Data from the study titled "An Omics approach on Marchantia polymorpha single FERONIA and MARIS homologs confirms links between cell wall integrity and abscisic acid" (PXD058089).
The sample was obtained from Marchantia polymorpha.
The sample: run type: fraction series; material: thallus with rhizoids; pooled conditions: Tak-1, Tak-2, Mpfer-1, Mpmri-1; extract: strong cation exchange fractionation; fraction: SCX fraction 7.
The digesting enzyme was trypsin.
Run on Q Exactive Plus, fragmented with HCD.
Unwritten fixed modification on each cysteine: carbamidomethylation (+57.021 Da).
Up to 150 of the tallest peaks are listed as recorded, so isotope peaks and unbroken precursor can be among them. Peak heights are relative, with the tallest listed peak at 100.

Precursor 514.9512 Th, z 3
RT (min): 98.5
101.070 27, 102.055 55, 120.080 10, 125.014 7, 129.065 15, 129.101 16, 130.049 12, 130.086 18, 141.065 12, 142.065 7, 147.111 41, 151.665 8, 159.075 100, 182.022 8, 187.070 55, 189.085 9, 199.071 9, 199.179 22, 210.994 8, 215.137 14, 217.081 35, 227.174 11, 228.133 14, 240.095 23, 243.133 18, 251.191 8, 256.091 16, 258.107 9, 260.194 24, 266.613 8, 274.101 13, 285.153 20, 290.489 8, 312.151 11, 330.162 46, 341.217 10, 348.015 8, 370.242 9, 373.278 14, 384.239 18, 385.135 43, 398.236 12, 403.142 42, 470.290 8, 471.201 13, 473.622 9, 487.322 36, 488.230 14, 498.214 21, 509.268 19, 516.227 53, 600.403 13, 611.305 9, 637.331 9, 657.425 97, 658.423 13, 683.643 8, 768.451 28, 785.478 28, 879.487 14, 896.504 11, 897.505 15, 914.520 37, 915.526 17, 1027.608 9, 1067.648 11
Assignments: y1 at 147.111, y2 at 260.194, y3 at 373.278, y4 at 487.322, y5 at 600.403, y6 at 657.425, y7 at 785.478, y8 at 914.520, y9 at 1027.608, b2 at 187.070, b3 at 274.101, b4 at 403.142, y1-H2O at 129.101, y1-NH3 at 130.086, y4-NH3 at 470.290, y7-NH3 at 768.451, y8-H2O at 896.504, y8-NH3 at 897.505, b3-H2O at 256.091, b4-H2O at 385.135, b5-H2O at 498.214, b6-H2O at 611.305, a2 at 159.075, p-NH3+++ at 509.268, SE-CO internal at 189.085, SE-H2O internal at 199.071, LI-CO internal at 199.179, EL-CO internal at 215.137, SE internal at 217.081, LI internal at 227.174, LN internal at 228.133, EQ-H2O internal at 240.095, EL internal at 243.133, EQ internal at 258.107, GLN internal at 285.153, SEL-H2O internal at 312.151, SEL internal at 330.162, LNL internal at 341.217, GLNL internal at 398.236, imm. Q at 101.070, imm. E at 102.055, y6 M+1 at 658.423, y8 M+1 at 915.526
Best hit: DASELIEQGLNLLK [firm]
Monoisotopic mass: 1541.8301 Da; Explained intensity: 80%; Cleavages seen: 12 of 13; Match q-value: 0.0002; Source protein: serine--tRNA ligase (AXG93_1842s1150, A0A176WFL7); Location: 71-84; Species: Marchantia polymorpha; Neutral mass: 1541.832 Da; Stretches of unproven order: D1-A2